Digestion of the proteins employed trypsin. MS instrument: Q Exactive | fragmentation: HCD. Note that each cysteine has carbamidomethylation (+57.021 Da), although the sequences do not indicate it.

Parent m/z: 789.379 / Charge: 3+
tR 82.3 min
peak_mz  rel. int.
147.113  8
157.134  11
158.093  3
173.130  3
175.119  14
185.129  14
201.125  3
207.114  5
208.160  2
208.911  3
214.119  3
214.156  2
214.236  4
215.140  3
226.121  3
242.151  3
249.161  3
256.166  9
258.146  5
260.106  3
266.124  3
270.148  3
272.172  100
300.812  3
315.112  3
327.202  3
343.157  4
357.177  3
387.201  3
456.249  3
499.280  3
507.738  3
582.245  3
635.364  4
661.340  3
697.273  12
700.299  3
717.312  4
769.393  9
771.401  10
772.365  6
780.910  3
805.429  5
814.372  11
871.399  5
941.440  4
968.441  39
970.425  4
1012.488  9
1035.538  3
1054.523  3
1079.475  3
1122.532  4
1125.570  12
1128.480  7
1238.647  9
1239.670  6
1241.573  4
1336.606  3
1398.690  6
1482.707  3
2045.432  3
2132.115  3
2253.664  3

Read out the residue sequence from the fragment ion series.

With a charge of 3+, the precursor at m/z 789.379 amounts to 2365.115 Da as a neutral molecule.

y ladder, starting at 19.018 for water plus a proton, read from the C-terminus:
y1 175.119: +156.101 = R
y2 272.172: +97.053 = P
y3 387.201: +115.029 = D
y(n) 717.312: +330.111 = a gap, left open
y(n) 814.372: +97.060 = P
y(n) 871.399: +57.027 = G
y(n) 968.441: +97.042 = P
y(n) 1128.480: +160.039 = C(+57.02)
y(n) 1241.573: +113.093 = L/I
y(n) 1482.707: +241.134 = a gap that may be L/I + Q (this step gives no order)
Subtract the last y ion from the whole peptide (MH+): 883.42 = a gap, left open

b series, reading in from the N-terminus, initial value a proton (1.007):
b2 185.129: +184.122 = a gap that may be A + L/I (this step gives no order)
b3 256.166: +71.037 = A
b4 327.202: +71.036 = A
b5 456.249: +129.047 = E
b(n) 1012.488: +556.239 = a gap, left open
b(n) 1125.570: +113.082 = L/I
b(n) 1238.647: +113.077 = L/I
b(n) 1398.690: +160.043 = C(+57.02)

Across the two ladders, b 456.249 to the complement of y 1482.707: 428.17 = a gap, left open
Across the two ladders, b 1012.488 to the complement of y 1482.707: 128.07 = Q

Putting the steps together: <gap 184.122>AAE<gap 428.17>QLLCPGP<gap 330.111>DPR. This is not a full sequence. Any L could be I.

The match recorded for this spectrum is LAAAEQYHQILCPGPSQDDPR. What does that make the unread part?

184.122 = LA (calculated 184.121)
428.17 = QYH (calculated 428.181)
330.111 = SQD (calculated 330.118)
Peptide mass: 2365.112 Da (calculated).

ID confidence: 99%
Matched peaks:
m/z 272.172: y(2)
m/z 968.441: y(9)
m/z 185.129: b(2)
m/z 175.119: y(1)
m/z 1125.570: b(10)
m/z 157.134: a(2)
m/z 814.372: y(7)
m/z 1012.488: b(9)
m/z 256.166: b(3)
m/z 1238.647: b(11)
m/z 1128.480: y(10)
m/z 1398.690: b(12)
m/z 871.399: y(8)
m/z 717.312: y(6)
m/z 1241.573: y(11)
m/z 1482.707: y(13)
m/z 1336.606: y(12)-H2O
m/z 315.112: int. CPG
m/z 158.093: y(1)-NH3
m/z 266.124: int. HQ
m/z 700.299: y(6)-NH3
m/z 242.151: int. QI
m/z 214.119: int. AAA
m/z 327.202: b(4)
m/z 387.201: y(3)
m/z 456.249: b(5)
m/z 214.156: int. QI-CO